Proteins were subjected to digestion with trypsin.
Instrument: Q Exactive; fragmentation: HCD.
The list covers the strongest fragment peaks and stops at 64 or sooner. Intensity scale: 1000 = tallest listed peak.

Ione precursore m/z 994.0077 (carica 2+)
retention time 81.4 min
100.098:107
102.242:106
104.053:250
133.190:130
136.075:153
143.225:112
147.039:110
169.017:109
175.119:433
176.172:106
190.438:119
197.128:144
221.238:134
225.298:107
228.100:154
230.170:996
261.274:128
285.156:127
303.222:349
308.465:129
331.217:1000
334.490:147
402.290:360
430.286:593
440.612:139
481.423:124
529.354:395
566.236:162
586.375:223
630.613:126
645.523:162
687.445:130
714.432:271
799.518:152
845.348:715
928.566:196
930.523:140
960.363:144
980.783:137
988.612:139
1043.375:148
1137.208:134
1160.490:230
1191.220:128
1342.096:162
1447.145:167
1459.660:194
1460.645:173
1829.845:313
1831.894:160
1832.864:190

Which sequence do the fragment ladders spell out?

Precursor: m/z 994.0077; charge: 2+; neutral mass: 1986.001 Da.

The y series goes from the C-terminus, and its starting value is water plus a proton (19.018):
y1 175.119: +156.101 = R
y? 845.348: +670.229 = a stretch of undetermined residues
y? 960.363: +115.015 = D
y? 1160.490: +200.127 = possibly L/I + S, or T + V
Subtracting the last y ion from MH+: 826.52 = a stretch of undetermined residues

Series: b; read from: N-terminus; start: a proton (1.007):
b1 331.217: +330.210 = T with the terminal +229.16
b2 430.286: +99.069 = V
b3 529.354: +99.068 = V
b4 586.375: +57.021 = G
b5 714.432: +128.057 = Q
b7 928.566: +214.134 = possibly L/I + T

Given the precursor mass, the b ion at 714.432 and the y ion at 1160.490 break bonds that are 113.09 apart: L/I
Given the precursor mass, the b ion at 928.566 and the y ion at 1160.490 break bonds that are 101.04 apart: T
Given the precursor mass, the b ion at 928.566 and the y ion at 960.363 break bonds that are 99.09 apart: V

Together the steps give [TMT6plex]-TVVGQLTVD[670.229 Da]R, with each open stretch written as its mass. Any L could be I.

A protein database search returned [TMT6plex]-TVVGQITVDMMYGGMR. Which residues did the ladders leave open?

670.229 Da is MMYGGM, whose residues add up to 670.228.
Whole peptide: calculated 1985.994 Da, measured 1986.001.

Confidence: 0.99
Peak annotations: Imm-M at 104.053 | Imm-Y at 136.075 | y1 at 175.119 | whole tag at 230.170 | int. VGQ at 285.156 | a1 at 303.222 | b1 at 331.217 | a2 at 402.290 | b2 at 430.286 | b3 at 529.354 | y5-NH3 at 566.236 | b4 at 586.375 | b5 at 714.432 | y7 at 845.348 | b7 at 928.566 | y8 at 960.363 | y10 at 1160.490